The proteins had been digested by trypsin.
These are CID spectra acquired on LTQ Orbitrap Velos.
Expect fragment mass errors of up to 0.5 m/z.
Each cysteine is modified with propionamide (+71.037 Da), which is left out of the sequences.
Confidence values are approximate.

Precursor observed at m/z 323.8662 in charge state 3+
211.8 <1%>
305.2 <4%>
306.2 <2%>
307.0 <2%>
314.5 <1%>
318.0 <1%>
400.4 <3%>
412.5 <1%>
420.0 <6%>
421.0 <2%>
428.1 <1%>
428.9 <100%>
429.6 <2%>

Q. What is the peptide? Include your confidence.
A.
* IGRPGQTLK	99%

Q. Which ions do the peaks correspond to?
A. [(305.2, "b6^2+"), (400.4, "y7^2+"), (420.0, "y8-H2O^2+"), (428.9, "y8^2+")]

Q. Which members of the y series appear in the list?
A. y7 and y8.

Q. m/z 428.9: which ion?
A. At m/z 428.9: y8^2+, corresponding to the last 8 residues (GRPGQTLK), charge 2+.

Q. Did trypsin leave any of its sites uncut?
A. The peptide contains none.